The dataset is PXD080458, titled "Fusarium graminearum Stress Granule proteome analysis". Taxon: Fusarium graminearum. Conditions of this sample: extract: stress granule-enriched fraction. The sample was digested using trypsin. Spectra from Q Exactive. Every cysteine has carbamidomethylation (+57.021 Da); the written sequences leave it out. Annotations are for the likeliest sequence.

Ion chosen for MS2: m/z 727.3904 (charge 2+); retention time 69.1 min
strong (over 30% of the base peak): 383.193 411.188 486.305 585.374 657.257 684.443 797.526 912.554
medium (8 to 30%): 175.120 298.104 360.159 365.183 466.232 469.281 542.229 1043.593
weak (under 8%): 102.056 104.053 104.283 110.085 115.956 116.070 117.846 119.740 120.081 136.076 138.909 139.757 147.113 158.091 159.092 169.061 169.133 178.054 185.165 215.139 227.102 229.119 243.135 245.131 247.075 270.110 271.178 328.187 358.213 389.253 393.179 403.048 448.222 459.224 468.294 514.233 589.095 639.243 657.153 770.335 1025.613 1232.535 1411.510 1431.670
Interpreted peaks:
y1 +R: 175.12
y3 +TI: 389.25
y4 +P: 486.31
y5 +V: 585.37
y6 +V: 684.44
y7 +L: 797.53
y8 +D: 912.55
y9 +M: 1043.59
b2 +[Gln->pyro-Glu]-QG: 169.06
b3 +E: 298.10
b4 +L: 411.19
b5 +M: 542.23
b6 +D: 657.26
b7 +L: 770.34
y1-NH3: 158.09
y2-NH3: 271.18
y4-H2O: 468.29
y4-NH3: 469.28
b4-H2O: 393.18
b6-H2O: 639.24
a3: 270.11
a4: 383.19
a5: 514.23
internal TI: 215.14
internal DL: 229.12
internal EL: 243.14
internal LM: 245.13
internal MD: 247.08
internal DLV: 328.19
internal LMD: 360.16
Imm-E: 102.06
Imm-M: 104.05
Ranking:
* [Gln->pyro-Glu]-QGELMDLVVPTIR, confident, 99%
Elemental formula: C64H108N16O20S
Monoisotopic mass: 1452.7647 Da
Precursor error: +1.1 ppm
Share of listed intensity explained: 87%
Cleavages seen: 10 of 12
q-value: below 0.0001
Order not fixed by the main ion series: Q1-G2, T11-I12